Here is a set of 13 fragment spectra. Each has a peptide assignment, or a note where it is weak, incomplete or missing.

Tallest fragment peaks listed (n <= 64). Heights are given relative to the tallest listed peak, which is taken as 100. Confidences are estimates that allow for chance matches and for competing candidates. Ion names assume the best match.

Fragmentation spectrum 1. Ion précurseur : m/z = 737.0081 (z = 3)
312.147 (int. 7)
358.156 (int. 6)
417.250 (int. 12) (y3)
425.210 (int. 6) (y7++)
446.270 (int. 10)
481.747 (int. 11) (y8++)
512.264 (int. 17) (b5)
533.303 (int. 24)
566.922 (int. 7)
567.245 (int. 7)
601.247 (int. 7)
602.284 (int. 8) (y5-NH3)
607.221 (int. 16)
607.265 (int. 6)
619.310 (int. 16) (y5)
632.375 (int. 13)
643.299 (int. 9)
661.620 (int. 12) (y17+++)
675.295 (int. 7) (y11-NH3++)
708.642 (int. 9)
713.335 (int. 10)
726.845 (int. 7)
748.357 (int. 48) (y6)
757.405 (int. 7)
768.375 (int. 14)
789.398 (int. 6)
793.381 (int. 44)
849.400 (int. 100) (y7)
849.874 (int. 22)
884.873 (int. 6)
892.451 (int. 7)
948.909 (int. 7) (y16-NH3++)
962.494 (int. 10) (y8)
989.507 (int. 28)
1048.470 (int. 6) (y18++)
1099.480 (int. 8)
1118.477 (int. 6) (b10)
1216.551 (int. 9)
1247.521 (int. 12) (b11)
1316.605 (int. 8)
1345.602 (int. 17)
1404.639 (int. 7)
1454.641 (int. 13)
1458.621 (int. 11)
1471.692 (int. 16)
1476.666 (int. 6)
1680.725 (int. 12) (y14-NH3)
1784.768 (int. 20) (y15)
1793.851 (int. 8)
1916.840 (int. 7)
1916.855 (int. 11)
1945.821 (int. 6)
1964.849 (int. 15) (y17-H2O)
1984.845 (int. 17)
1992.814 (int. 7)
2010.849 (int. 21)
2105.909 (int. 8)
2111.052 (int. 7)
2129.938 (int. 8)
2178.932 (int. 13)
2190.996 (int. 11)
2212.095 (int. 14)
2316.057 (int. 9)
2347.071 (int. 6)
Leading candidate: LLS[-18.0106]ESPFSC[+57.0215]DELTESDNKR (very low, 25%); alternatively LLSE[-18.0106]SPFSC[+57.0215]DELTESDNKR (very low, 20%); alternatively LLSESPFSC[+57.0215]D[-18.0106]ELTESDNKR (very low, 10%); alternatively LLSESPFS[-18.0106]C[+57.0215]DELTESDNKR (very low, 10%)
The doubt is over which residue is modified.
Measured neutral mass: 2208.002 Da

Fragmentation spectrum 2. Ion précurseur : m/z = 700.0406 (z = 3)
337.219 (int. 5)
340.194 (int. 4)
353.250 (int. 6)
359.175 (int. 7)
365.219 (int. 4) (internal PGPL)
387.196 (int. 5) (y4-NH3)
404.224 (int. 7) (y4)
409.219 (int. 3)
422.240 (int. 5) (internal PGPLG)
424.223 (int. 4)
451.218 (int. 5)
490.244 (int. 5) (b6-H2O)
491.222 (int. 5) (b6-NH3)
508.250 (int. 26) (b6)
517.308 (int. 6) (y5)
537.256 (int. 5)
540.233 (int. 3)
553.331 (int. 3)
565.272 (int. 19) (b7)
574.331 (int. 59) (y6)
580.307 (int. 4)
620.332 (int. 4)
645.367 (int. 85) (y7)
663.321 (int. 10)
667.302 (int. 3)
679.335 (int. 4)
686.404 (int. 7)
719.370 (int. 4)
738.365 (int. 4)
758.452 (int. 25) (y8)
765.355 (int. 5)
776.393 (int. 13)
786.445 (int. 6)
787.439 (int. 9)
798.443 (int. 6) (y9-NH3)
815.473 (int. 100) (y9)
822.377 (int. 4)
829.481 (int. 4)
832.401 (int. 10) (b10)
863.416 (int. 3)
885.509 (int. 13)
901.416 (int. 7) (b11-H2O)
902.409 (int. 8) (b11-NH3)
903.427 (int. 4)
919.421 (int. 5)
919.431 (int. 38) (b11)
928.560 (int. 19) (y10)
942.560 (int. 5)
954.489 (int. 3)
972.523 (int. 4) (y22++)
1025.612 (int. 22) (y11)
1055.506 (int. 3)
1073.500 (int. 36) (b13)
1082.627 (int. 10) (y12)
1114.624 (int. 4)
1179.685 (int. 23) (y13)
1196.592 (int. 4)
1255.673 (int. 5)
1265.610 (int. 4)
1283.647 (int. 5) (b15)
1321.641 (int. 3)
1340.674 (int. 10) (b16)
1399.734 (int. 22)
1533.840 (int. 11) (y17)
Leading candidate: GPPGAQGPP[+15.9949]GSPGPLGIAGLTGAR (moderate, 70%)
Measured neutral mass: 2097.100 Da

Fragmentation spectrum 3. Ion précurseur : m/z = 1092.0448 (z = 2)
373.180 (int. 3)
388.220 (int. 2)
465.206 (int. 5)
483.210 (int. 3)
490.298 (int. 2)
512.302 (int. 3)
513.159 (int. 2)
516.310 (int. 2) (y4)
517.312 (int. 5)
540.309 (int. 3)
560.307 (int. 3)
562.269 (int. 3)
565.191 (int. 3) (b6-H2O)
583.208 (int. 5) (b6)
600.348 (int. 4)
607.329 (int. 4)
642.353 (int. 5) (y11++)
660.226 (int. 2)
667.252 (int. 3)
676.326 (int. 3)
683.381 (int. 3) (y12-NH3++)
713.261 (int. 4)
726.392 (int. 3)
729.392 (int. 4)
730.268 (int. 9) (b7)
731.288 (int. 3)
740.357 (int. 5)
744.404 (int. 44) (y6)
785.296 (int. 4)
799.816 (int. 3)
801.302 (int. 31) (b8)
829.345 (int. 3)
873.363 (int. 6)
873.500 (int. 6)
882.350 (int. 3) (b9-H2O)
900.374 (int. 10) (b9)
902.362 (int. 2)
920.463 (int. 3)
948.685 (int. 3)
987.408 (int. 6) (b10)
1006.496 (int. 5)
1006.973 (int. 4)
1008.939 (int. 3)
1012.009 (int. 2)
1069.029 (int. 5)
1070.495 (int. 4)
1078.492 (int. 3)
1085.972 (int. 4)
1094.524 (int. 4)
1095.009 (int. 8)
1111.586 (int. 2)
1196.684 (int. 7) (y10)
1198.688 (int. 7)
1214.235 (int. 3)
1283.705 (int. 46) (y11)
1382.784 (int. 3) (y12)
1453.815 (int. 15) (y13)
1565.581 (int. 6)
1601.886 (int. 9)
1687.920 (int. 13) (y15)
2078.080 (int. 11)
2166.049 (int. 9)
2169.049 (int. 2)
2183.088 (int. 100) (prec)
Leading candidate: ATTAC[+47.9847]SFAVSPNLKPMQQIK (very low, 35%)
Measured neutral mass: 2182.075 Da

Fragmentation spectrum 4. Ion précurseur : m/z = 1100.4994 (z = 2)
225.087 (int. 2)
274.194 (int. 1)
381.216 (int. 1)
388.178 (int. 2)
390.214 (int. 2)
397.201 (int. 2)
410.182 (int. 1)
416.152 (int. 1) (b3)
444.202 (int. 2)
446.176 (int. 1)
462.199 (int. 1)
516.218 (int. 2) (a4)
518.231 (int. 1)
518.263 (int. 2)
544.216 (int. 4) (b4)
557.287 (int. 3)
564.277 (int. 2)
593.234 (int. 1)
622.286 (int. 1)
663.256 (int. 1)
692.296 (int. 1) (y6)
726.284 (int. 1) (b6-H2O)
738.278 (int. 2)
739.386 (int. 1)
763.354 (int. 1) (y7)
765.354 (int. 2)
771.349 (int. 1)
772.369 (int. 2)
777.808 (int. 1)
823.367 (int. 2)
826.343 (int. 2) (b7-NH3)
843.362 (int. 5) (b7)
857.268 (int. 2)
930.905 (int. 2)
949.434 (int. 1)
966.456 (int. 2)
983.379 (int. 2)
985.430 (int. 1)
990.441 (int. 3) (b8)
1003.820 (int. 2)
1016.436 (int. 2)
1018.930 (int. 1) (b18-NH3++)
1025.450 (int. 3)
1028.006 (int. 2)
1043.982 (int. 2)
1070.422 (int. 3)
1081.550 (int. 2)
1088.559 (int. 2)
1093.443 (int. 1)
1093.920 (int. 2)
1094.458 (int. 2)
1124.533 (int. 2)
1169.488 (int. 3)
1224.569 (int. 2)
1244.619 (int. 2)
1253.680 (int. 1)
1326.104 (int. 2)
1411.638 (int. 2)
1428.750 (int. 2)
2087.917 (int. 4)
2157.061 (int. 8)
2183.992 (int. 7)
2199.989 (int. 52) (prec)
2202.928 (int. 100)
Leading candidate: N[+0.9840]HYQAEVFSVNFAESEEAK (low, 60%)
Measured neutral mass: 2198.984 Da

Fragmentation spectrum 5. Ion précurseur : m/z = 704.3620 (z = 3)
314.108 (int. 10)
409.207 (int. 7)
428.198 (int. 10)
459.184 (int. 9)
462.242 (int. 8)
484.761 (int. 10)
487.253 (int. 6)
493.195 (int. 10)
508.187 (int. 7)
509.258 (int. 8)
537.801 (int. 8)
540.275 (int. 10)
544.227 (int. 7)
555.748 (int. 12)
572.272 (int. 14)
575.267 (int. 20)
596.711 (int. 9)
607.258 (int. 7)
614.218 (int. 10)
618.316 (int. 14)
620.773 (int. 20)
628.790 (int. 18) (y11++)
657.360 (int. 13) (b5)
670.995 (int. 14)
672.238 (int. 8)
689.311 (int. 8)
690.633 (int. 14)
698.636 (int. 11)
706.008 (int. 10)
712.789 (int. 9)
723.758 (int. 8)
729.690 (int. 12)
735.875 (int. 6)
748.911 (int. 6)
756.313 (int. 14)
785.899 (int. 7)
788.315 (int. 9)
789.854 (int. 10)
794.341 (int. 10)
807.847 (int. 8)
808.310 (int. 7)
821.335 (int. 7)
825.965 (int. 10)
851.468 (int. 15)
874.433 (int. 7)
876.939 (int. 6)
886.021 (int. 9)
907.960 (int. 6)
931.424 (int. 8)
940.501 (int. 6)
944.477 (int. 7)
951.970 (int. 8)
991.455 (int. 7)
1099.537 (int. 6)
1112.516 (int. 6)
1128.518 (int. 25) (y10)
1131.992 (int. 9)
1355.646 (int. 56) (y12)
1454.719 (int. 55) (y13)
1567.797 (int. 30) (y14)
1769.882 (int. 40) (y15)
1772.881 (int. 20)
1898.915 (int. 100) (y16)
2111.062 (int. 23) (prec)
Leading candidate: LVEW[+15.9949]IVVQC[+57.0215]GPDVGRPDR (very low, 35%)
Measured neutral mass: 2110.064 Da

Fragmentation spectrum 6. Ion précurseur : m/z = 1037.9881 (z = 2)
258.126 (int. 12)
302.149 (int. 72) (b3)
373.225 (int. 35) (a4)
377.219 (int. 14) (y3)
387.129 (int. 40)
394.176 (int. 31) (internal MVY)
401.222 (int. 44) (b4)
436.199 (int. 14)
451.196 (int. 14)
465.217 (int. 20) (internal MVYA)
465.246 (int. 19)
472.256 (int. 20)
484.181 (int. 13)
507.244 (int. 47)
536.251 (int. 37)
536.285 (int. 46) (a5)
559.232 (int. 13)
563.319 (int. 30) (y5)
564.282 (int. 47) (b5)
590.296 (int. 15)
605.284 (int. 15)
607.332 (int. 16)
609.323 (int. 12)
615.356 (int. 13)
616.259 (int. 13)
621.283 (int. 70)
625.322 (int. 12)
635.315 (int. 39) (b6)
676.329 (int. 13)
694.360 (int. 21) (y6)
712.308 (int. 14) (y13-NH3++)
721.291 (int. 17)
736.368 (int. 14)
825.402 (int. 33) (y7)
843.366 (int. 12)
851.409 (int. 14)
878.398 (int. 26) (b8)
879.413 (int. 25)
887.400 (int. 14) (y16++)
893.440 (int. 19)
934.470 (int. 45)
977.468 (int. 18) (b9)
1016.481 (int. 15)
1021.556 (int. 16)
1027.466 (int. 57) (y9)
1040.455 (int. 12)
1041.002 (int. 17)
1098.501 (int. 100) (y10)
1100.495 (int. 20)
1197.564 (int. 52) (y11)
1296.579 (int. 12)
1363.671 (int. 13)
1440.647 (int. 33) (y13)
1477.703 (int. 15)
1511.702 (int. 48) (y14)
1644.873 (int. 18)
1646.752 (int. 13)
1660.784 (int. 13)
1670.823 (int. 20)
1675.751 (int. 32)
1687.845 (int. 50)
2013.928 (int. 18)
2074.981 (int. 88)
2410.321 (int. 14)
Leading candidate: GLMVYAN[+0.9840]QVASDMMVSVMK (moderate, 70%); alternatively GLMVYANQ[+0.9840]VASDMMVSVMK (very low, 30%)
The doubt is over which residue is modified.
Measured neutral mass: 2073.962 Da

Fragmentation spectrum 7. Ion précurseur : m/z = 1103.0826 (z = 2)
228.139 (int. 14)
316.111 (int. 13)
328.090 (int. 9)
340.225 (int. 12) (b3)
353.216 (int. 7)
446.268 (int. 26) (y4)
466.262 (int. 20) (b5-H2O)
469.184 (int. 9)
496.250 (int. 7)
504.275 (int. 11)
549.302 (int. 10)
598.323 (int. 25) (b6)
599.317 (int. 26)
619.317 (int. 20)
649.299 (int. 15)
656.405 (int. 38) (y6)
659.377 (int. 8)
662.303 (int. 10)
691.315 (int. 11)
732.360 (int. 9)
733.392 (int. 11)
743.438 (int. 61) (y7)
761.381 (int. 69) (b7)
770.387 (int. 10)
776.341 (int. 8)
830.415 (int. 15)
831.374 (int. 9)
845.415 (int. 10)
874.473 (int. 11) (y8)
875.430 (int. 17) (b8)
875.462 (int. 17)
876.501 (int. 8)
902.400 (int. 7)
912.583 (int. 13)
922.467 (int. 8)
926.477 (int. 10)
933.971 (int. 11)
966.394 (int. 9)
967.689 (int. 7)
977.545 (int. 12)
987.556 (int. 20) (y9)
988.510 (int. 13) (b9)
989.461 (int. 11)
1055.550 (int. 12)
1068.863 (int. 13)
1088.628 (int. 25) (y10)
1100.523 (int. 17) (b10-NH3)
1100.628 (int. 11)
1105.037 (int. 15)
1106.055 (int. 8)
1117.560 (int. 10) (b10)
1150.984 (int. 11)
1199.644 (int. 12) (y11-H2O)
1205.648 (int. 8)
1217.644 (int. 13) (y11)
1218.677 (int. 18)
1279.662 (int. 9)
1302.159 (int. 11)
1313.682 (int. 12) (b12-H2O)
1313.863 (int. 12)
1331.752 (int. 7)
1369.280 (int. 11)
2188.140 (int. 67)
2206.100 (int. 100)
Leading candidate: [+26.0157]-LSISGNYNLETLMSPLGITR (high, 90%)
Modifications: an acetaldehyde adduct on the N-terminus
Precursor error: -0.2 ppm
Species: Mus musculus
Measured neutral mass: 2204.151 Da

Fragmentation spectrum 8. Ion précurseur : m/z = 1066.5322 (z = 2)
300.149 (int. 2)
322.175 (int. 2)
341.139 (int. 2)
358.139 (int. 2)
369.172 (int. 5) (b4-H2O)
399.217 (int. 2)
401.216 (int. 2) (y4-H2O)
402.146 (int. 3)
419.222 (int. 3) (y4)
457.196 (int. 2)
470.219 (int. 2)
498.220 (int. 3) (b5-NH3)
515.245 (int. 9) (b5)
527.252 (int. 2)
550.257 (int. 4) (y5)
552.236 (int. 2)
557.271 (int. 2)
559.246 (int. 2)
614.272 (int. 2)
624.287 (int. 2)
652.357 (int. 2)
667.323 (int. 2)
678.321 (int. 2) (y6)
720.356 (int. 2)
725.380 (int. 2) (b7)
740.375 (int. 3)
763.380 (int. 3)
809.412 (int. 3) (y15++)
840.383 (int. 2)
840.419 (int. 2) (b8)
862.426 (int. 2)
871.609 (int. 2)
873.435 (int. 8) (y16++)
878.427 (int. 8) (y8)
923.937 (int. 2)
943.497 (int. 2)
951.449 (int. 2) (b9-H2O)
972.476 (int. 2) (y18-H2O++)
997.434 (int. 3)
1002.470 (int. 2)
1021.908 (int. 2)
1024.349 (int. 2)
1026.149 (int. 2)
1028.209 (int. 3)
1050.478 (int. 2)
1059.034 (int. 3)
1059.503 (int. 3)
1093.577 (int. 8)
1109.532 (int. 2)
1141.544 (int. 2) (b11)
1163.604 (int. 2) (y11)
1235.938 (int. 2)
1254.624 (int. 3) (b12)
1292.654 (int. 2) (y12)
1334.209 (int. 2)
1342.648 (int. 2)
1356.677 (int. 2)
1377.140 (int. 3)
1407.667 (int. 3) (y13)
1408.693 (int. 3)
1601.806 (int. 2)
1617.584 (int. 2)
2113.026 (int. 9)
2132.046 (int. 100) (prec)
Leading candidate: LGTDQPLDQ[+0.9840]ATISLQMGTNK (very high, 99%)
Modifications: deamidation on Q9
Chemical formula: C89H150N24O34S
Precursor error: +1.5 ppm
Species: Mus musculus
Measured neutral mass: 2131.050 Da

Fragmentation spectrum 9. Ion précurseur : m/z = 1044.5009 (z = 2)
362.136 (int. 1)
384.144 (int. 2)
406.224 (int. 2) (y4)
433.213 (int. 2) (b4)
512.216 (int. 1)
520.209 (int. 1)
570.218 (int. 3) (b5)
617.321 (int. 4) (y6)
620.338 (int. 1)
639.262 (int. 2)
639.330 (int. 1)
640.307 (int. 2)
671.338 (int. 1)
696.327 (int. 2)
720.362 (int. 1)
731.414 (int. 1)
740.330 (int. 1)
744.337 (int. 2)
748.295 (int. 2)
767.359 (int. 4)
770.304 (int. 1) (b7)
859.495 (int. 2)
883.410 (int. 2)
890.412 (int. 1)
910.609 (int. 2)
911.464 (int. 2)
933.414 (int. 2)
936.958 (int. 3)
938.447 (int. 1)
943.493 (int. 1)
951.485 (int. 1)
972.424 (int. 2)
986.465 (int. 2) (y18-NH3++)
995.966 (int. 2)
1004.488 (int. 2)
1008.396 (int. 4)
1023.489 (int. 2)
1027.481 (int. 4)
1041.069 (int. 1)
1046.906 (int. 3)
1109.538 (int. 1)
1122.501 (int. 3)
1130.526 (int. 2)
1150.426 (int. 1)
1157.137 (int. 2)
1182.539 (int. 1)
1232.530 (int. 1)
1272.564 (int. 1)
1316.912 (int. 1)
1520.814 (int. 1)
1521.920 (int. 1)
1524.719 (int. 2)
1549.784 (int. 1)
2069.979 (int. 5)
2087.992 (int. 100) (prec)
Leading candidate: VTTMDAELEFAIQPNTTGK + a sodium ion in place of a proton (+21.982 Da) (site open) (low, 40%)
Measured neutral mass: 2086.987 Da

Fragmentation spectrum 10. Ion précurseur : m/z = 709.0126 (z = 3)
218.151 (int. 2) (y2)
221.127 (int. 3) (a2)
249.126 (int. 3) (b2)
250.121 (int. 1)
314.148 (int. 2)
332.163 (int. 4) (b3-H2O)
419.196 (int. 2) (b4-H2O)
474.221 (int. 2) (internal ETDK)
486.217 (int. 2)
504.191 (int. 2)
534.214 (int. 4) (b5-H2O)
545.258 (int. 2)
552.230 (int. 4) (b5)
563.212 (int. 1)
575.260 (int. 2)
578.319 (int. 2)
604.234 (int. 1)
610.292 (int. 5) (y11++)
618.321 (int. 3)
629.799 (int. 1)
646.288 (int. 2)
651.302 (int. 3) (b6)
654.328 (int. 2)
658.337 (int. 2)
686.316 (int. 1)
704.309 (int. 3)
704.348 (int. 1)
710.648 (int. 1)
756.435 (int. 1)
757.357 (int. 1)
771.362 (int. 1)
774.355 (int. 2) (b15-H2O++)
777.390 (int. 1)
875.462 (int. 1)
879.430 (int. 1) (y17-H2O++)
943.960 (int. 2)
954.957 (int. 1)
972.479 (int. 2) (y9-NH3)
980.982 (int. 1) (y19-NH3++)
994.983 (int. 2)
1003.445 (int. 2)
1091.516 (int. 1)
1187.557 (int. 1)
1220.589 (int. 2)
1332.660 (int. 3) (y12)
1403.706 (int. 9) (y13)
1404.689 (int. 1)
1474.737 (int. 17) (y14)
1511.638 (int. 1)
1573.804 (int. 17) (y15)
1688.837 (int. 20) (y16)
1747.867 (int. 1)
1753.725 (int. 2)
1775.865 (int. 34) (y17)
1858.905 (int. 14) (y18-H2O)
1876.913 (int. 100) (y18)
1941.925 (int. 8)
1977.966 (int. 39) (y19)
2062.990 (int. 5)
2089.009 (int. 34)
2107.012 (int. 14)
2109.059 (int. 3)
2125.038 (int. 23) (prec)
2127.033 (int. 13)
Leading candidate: FTTSDVAAIETDKEGVQN[+0.9840]AK (moderate, 75%); alternatively FTTSDVAAIETDKEGVQ[+0.9840]NAK (very low, 20%)
The doubt is over which residue is modified.
Species: Mus musculus
Measured neutral mass: 2124.016 Da

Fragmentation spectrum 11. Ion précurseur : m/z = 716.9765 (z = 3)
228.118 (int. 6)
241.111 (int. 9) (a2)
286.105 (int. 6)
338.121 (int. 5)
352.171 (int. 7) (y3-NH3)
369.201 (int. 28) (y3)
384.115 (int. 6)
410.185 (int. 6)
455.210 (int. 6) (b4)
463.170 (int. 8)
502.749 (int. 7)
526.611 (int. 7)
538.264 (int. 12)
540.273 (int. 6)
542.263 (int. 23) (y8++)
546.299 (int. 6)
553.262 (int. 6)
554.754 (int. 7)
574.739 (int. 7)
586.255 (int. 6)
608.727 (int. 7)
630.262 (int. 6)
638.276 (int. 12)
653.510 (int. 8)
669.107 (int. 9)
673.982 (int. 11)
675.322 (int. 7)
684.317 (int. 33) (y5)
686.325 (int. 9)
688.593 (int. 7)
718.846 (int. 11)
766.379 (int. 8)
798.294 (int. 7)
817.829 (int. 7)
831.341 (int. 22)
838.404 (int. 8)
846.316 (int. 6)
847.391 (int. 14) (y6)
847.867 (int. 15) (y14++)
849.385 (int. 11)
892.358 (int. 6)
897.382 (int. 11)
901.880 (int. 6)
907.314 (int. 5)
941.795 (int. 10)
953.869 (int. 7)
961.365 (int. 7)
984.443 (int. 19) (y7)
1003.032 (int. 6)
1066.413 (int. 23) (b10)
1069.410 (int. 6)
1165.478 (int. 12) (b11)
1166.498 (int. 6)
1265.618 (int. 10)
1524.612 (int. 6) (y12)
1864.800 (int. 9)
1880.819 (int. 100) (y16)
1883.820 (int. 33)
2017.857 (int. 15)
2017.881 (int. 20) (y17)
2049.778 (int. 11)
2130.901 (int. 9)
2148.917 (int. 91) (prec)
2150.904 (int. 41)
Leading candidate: MHSVGIC[+57.0215]GSDVHYWEHGR and a sodium ion in place of a proton (+21.982 Da), position not fixed by the fragments (high, 90%)
Species: Mus musculus
Measured neutral mass: 2147.908 Da

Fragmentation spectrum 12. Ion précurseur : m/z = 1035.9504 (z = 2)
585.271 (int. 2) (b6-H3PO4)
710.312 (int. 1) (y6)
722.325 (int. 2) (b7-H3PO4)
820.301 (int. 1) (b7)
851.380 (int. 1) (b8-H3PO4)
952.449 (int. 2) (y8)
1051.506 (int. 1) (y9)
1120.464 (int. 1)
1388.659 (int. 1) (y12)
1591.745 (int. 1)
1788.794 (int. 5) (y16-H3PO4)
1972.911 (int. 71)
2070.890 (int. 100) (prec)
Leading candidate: IAS[+79.9663]EMAHEAVELTSSEMR (high, 85%)
Modifications: phosphorylation on S3
Chemical formula: C81H136N23O34PS2
Precursor error: +3.1 ppm
Measured neutral mass: 2069.886 Da

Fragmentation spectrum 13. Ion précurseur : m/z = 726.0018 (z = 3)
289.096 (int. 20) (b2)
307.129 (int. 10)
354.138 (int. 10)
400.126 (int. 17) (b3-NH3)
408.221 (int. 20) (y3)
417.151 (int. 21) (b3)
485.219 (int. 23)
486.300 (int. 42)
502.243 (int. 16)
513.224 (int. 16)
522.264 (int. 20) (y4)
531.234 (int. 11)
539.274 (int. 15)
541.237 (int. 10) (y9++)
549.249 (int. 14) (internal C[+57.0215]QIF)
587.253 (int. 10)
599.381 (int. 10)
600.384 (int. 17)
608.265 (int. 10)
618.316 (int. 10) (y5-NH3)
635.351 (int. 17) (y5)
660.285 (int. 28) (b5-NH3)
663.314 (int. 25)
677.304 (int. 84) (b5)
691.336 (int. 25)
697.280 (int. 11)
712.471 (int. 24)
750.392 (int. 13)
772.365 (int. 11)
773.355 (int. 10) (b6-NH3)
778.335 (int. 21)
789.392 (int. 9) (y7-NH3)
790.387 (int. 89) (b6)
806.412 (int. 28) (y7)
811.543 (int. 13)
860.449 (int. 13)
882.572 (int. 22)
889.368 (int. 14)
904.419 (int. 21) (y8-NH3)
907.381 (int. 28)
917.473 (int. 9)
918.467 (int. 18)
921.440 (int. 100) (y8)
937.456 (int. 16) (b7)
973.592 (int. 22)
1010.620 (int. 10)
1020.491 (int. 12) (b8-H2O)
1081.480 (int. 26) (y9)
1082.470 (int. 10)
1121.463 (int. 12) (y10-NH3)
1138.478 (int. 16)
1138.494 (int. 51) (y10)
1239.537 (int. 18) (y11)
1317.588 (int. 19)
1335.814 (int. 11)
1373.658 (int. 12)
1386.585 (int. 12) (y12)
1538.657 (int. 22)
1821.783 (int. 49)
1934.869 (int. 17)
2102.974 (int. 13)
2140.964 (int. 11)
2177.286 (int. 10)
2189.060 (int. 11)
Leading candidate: QC[+57.0215]QIFLFTGC[+57.0215]N[+0.9840]GNLNNFK (very high, 98%)
Modifications: carbamidomethylation on C2, carbamidomethylation on C10 and deamidation on N11
Chemical formula: C95H142N26O29S2
Precursor error: -1.9 ppm
Species: Mus musculus
Measured neutral mass: 2174.984 Da

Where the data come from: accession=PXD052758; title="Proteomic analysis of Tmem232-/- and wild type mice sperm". Species sampled: Mus musculus. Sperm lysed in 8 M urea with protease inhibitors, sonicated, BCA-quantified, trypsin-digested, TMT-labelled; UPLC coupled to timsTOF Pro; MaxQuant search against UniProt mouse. Proteolysis was carried out with trypsin. The mass spectrometer used for acquisition was timsTOF Pro. Processing: isotope clusters collapsed and converted to charge 1; other peaks left as measured.